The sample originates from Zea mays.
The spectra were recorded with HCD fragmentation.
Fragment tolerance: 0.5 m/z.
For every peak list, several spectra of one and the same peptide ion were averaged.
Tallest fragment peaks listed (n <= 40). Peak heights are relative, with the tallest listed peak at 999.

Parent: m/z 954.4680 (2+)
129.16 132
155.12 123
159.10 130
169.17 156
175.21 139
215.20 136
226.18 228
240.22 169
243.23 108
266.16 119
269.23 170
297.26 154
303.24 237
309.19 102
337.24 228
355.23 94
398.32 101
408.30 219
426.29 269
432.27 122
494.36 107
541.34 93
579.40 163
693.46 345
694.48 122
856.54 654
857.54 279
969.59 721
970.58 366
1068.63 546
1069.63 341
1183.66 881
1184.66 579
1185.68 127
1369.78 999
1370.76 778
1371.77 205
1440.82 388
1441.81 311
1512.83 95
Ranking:
* IEGPAAWDVLYNFEQR | 0.99
Modifications: none
Intensity explained: 76%
Peak assignments:
W immonium	159.10
y1+	175.21
a2+	215.20
b2-NH3+	226.18
b2+	243.23
y2+	303.24
y3+	432.27
y4+	579.40
y5+	693.46
y5+ isotope	694.48
y6+	856.54
y6+ isotope	857.54
y7+	969.59
y7+ isotope	970.58
y8+	1068.63
y8+ isotope	1069.63
y9+	1183.66
y9+ isotope	1184.66
y10+	1369.78
y10+ isotope	1370.76
y11+	1440.82
y11+ isotope	1441.81